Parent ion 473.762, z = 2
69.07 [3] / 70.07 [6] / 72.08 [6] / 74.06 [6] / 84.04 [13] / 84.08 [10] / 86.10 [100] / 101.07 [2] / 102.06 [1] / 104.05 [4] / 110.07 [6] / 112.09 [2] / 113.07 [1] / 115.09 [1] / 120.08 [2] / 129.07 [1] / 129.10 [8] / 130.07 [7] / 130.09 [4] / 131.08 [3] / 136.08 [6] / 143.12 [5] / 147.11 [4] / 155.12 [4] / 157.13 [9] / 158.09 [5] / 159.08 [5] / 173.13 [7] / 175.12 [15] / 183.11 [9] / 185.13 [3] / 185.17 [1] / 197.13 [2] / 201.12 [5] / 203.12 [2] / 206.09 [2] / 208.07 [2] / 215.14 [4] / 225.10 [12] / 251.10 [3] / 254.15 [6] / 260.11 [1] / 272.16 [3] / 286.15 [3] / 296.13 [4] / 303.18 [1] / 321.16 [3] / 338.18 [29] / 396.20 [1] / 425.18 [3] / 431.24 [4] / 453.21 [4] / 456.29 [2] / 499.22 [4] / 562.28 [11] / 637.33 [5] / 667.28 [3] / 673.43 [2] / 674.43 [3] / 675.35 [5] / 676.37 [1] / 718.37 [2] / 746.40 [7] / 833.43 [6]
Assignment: LSALMQQR
Probability correct: 99%
PTMs: none | Monoisotopic mass: 945.5066 Da | Share of listed intensity explained: 63% | Bond coverage: 7 of 7 | Precursor neutral mass: 945.509 Da | Order taken from the database: none
Peak identities:
69.07 [3] (?) / 70.07 [6] (?) / 72.08 [6] (?) / 74.06 [6] (?) / 84.04 [13] (Q-NH3 immonium) / 84.08 [10] (?) / 86.10 [100] (L/I immonium) / 101.07 [2] (Q immonium) / 102.06 [1] (?) / 104.05 [4] (M immonium) / 110.07 [6] (?) / 112.09 [2] (R-NH3 immonium) / 113.07 [1] (?) / 115.09 [1] (?) / 120.08 [2] (?) / 129.07 [1] (?) / 129.10 [8] (?) / 130.07 [7] (?) / 130.09 [4] (?) / 131.08 [3] (int. SA-CO) / 136.08 [6] (?) / 143.12 [5] (?) / 147.11 [4] (?) / 155.12 [4] (?) / 157.13 [9] (int. AL-CO) / 158.09 [5] (y1-NH3) / 159.08 [5] (int. SA) / 173.13 [7] (a2) / 175.12 [15] (y1) / 183.11 [9] (b2-H2O) / 185.13 [3] (int. AL) / 185.17 [1] (?) / 197.13 [2] (?) / 201.12 [5] (b2) / 203.12 [2] (?) / 206.09 [2] (?) / 208.07 [2] (?) / 215.14 [4] (?) / 225.10 [12] (?) / 251.10 [3] (?) / 254.15 [6] (b3-H2O) / 260.11 [1] (int. MQ) / 272.16 [3] (b3) / 286.15 [3] (y2-NH3) / 296.13 [4] (?) / 303.18 [1] (y2) / 321.16 [3] (?) / 338.18 [29] (y5^2) / 396.20 [1] (?) / 425.18 [3] (?) / 431.24 [4] (y3) / 453.21 [4] (?) / 456.29 [2] (?) / 499.22 [4] (?) / 562.28 [11] (y4) / 637.33 [5] (?) / 667.28 [3] (?) / 673.43 [2] (?) / 674.43 [3] (?) / 675.35 [5] (?) / 676.37 [1] (?) / 718.37 [2] (?) / 746.40 [7] (y6) / 833.43 [6] (y7)

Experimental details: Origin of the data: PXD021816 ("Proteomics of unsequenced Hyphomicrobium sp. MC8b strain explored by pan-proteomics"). Taxon: Hyphomicrobium sp. MC8b. Enzyme used for proteolysis: trypsin. Source instrument: Q Exactive HF.